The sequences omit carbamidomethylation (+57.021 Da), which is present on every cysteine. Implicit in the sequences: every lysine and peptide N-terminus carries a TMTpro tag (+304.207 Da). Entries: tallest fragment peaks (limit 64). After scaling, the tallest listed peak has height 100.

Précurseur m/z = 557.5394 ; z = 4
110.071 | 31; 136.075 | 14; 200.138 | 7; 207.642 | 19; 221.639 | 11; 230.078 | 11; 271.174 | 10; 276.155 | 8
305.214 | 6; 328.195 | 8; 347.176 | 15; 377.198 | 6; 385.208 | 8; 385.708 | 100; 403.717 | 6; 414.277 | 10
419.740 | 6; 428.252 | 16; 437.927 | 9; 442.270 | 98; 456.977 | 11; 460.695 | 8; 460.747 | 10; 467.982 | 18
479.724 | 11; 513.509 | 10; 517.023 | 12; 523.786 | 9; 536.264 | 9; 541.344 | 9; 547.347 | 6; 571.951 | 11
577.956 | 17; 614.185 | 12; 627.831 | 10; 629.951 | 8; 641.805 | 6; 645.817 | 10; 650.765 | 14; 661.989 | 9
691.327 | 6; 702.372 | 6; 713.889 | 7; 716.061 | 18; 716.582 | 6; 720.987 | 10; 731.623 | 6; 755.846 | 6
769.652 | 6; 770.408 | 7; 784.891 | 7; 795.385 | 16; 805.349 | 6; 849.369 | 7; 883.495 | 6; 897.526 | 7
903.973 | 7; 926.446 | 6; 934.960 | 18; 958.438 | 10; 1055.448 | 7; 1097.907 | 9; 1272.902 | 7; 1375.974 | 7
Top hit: HVNDLYEDLRDGHNLI [99%]
PTMs: only the fixed ones; Molecular formula: C91[13C]7H152N26[15N]2O31; Error: -3.1 ppm; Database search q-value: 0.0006; Taxon: Homo sapiens; Observed mass: 2226.128 Da
Fragment assignments: 110.071 [imm(H)], 136.075 [imm(Y)], 221.639 [b(1)^2], 230.078 [ND internal], 271.174 [b(2)^2], 305.214 [tag ion], 328.195 [b(3)^2], 377.198 [b(4)-NH3^2], 385.708 [b(4)^2], 403.717 [y(7)-H2O^2], 414.277 [a(1)], 442.270 [b(1)], 460.747 [y(8)-NH3^2], 523.786 [b(6)^2], 541.344 [b(2)], 577.956 [b(12)^3], 645.817 [b(8)^2], 770.408 [b(4)], 883.495 [b(5)], 926.446 [b(13)-NH3^2], 934.960 [b(13)^2]

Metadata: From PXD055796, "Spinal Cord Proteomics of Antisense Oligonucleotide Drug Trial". The sample was obtained from Homo sapiens. Recorded for this sample: run type: fraction series; material: spinal cord tissue; extract: high-pH reversed-phase peptide fraction; fraction: 56. Proteins were digested with trypsin. Instrument: Orbitrap Astral (fragmentation by HCD).